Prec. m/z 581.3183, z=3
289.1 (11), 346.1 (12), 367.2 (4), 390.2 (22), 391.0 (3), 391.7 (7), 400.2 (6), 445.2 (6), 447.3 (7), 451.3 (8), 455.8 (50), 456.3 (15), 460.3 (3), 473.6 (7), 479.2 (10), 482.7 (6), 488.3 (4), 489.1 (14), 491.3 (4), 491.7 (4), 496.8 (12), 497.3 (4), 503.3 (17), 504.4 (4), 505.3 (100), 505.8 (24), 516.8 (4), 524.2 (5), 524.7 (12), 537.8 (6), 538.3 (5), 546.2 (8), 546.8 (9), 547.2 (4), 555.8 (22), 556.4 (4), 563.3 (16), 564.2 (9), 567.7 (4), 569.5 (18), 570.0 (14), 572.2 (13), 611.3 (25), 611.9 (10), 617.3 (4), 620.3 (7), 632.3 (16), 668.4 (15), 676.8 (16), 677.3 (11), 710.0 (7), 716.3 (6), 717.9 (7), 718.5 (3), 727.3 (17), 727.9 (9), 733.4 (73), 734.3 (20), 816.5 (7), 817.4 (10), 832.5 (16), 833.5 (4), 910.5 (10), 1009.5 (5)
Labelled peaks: [(505.3, "b6++ or b2+"), (733.4, "y6+"), (455.8, "b5++"), (390.2, "y3+"), (555.8, "b7++"), (734.3, "y6+ M+1"), (727.3, "b10++"), (503.3, "y4+"), (676.8, "b9++"), (832.5, "y7+"), (632.3, "y5+"), (668.4, "b3+"), (289.1, "y2+"), (910.5, "b5+"), (546.8, "b7-H2O++"), (537.8, "y9++"), (716.3, "y6-NH3+"), (1009.5, "b6+"), (367.2, "y6++"), (504.4, "y4+ M+1"), (833.5, "y7+ M+1"), (391.0, "y3+ M+1"), (718.5, "b10-H2O++")]
Match: (+304.21)-SIYNQVTELTNR, 99%
Formula: C69[13C]7H125N19[15N]2O25
Monoisotopic mass: 1740.9331 Da
Precursor error: -0.0 ppm
Matched intensity: 55%
Cleavages seen: 7 of 11
Protein: Chromosomal replication initiator protein DnaA (dnaA, A0A291QBA1)
Position in protein: 585-596
Neutral mass: 1740.933 Da
Order taken from the database: S1-Y3, N4-Q5, N11-R12

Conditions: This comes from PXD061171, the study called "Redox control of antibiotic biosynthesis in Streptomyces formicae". Derived from Streptomyces formicae. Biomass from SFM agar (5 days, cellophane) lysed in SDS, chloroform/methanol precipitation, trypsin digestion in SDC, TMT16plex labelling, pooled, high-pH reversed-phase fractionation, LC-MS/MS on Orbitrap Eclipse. Conditions of this sample: material: whole-cell biomass; medium: SFM agar; time: 5 days growth. Digestion of the proteins employed trypsin. Note that the data were acquired on Orbitrap Eclipse with CID fragmentation. Fragment masses are of low resolution, good to about 0.5 m/z.